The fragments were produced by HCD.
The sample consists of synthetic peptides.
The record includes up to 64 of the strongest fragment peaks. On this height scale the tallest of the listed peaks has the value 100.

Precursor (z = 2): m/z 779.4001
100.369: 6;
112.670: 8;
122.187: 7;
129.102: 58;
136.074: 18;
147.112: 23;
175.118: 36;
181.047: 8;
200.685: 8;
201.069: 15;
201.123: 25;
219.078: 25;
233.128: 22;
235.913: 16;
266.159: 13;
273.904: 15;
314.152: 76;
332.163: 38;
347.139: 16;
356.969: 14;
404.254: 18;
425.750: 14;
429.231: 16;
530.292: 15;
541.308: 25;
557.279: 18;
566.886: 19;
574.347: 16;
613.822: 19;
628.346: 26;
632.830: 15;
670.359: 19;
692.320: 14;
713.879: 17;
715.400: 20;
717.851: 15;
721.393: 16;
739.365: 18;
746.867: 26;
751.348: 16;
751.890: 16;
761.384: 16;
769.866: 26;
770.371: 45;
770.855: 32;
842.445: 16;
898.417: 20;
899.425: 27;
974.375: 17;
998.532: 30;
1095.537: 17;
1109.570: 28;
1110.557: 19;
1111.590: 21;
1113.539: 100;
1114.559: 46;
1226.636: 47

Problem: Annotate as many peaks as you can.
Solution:
147.112	y1
404.254	y3
541.308	y4
628.346	y5
998.532	y8
1113.539	y9
557.279	y9(2+)
1226.636	y10
613.822	y10(2+)
670.359	y11(2+)
713.879	y12(2+)
219.078	b2
332.163	b3
129.102	y1-18
1095.537	y9-18
201.069	b2-18
314.152	b3-18
632.830	b11-18(2+)
429.231	internal-SLID

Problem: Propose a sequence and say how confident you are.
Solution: MSLIDEQLSHKEK [99%]

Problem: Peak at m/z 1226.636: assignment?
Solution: Peak m/z 1226.636 -> y10: the last 10 residues (IDEQLSHKEK), charge 1+.

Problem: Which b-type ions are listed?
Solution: b2 and b3.

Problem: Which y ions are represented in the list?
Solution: y1, y3, y4, y5, y8, y9, y10, y11 and y12.